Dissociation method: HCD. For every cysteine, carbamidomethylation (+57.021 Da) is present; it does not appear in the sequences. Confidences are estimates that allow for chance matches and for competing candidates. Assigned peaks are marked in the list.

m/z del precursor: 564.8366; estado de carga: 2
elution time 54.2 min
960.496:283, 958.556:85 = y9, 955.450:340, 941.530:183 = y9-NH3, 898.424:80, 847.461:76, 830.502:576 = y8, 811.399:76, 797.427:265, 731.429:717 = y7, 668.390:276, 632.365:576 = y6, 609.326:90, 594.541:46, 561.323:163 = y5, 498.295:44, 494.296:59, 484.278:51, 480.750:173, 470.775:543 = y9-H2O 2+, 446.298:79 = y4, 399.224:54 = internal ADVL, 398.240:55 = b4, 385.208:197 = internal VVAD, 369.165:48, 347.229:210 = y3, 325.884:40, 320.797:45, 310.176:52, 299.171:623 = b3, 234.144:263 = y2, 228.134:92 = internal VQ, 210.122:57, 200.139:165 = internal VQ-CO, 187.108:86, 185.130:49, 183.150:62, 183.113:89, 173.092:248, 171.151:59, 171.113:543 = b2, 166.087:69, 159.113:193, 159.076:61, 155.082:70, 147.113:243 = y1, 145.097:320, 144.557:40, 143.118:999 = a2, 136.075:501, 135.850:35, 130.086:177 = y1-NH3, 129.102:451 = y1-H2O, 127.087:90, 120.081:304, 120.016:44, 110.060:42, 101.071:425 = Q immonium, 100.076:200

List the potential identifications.
AVQVVADVLSK [0.99]

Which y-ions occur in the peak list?
y1, y2, y3, y4, y5, y6, y7, y8 and y9.

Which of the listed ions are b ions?
b2, b3 and b4.

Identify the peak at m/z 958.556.
Identity of m/z 958.556: y9 - the last 9 residues (QVVADVLSK), charge 1+.

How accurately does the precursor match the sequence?
Calc. m/z 564.8348, error +3.2 ppm.